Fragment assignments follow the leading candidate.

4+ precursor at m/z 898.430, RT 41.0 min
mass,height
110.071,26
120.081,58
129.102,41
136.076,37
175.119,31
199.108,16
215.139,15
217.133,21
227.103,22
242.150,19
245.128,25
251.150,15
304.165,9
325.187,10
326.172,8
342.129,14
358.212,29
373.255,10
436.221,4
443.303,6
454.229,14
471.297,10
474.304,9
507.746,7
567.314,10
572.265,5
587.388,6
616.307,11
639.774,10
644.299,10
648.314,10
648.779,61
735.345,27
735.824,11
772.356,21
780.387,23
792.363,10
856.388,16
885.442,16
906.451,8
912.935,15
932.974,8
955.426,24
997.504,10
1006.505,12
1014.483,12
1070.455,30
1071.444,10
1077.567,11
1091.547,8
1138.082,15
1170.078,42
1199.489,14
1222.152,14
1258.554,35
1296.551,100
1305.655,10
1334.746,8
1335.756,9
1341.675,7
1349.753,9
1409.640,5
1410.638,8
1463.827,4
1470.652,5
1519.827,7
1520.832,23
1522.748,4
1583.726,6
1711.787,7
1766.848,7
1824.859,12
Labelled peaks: 120.081 (immonium F), 136.076 (immonium Y), 175.119 (y1+), 199.108 (int. PE-CO), 217.133 (int. PF-CO), 227.103 (int. PE), 242.150 (int. QL), 245.128 (int. PF), 326.172 (int. PDL), 342.129 (int. EDP), 358.212 (int. LPF), 373.255 (y3+), 454.229 (int. PDLQ), 471.297 (int. LPFL), 507.746 (b9++), 567.314 (int. PDLQL), 572.265 (b10++), 616.307 (a6+), 639.774 (y11-H2O++), 644.299 (b6+), 648.314 (y5+), 648.779 (y11++), 735.345 (y6+), 735.824 (b13++), 772.356 (b7+), 792.363 (b14++), 856.388 (b15++), 885.442 (b8+), 912.935 (b16++), 955.426 (y8+), 1014.483 (b9+), 1070.455 (y9+), 1091.547 (b19++), 1199.489 (y10+), 1258.554 (b11+), 1296.551 (y11+), 1409.640 (y12+), 1410.638 (y12+ M+1), 1470.652 (b13+), 1583.726 (b14+), 1711.787 (b15+), 1766.848 (y15+), 1824.859 (b16+)
Possible sequences:
#1 SDGREVQLEEDPDLQLPFLLPEDGYSC[+57.0215]DVVR (confidence 0.99)
Formula: C155H240N40O56S
Calculated mass: 3589.6883 Da
Share of listed intensity explained: 69%
Backbone bonds with an ion: 19 of 30
Protein: Afadin (AFDN, P55196)
Residues: 916-946
Measured neutral mass: 3589.691 Da

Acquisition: The biological material was derived from Homo sapiens. The proteins underwent trypsin digestion. Tandem mass spectra were obtained by HCD.